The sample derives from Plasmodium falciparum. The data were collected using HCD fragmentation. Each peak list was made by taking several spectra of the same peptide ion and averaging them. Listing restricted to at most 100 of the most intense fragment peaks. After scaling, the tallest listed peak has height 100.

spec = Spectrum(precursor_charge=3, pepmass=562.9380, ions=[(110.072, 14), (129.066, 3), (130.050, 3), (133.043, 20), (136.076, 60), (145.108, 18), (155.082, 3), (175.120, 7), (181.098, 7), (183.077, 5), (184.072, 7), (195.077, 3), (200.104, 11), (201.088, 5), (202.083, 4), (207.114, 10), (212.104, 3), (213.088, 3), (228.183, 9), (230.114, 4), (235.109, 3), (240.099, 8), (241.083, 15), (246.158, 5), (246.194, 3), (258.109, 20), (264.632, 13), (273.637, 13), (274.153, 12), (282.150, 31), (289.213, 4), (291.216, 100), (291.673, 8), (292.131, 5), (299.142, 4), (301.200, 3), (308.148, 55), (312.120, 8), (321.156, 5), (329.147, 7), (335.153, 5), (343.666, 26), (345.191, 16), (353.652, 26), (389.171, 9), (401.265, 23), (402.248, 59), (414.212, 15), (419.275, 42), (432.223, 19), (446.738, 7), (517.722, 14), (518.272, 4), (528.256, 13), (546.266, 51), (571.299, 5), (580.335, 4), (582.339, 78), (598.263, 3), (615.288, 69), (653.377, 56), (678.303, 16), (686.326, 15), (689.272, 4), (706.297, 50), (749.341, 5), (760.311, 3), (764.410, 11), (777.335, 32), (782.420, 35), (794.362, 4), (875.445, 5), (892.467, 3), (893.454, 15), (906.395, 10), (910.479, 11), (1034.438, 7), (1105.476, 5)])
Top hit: (itraq4)-EASNC(cam)AQEAYQK(itraq4)
Probability correct: 99%
Mods: an iTRAQ 4-plex tag on the N-terminus, carbamidomethylation on C5 and an iTRAQ 4-plex tag on K12
Elemental formula: C64[13C]6H111N19[15N]2O25S
Intensity explained: 69%
Bonds covered: 11 of 11
Protein match: 14-3-3 protein I (14-3-3I, C0H4V6)
Residues: 155-166
Order not shown by the fragments: none
Ions assigned: {"C(cam) immonium": 133.043, "Y immonium": 136.076, "intact tag": 145.108, "internal EA-H2O": 183.077, "internal SN-H2O": 184.072, "internal AQ": 200.104, "internal EA": 201.088, "internal SN": 202.083, "internal AY-CO": 207.114, "internal QE-CO": 230.114, "internal AY": 235.109, "internal QE-H2O": 240.099, "a1": 246.158, "internal QE": 258.109, "b1": 274.153, "y1": 291.216, "y3^2": 291.673, "internal YQ": 292.131, "internal AQE": 329.147, "b2": 345.191, "y2-H2O": 401.265, "y2-NH3": 402.248, "b3-H2O": 414.212, "y2": 419.275, "b3": 432.223, "y6-H2O^2": 446.738, "a4": 518.272, "b4-H2O": 528.256, "b4": 546.266, "y3": 582.339, "y4": 653.377, "a5": 678.303, "b5-NH3": 689.272, "b5": 706.297, "a6": 749.341, "b6-NH3": 760.311, "y5-H2O": 764.410, "b6": 777.335, "y5": 782.420, "y6-H2O": 892.467, "y6-NH3": 893.454, "y6": 910.479, "b8": 1034.438, "b9": 1105.476}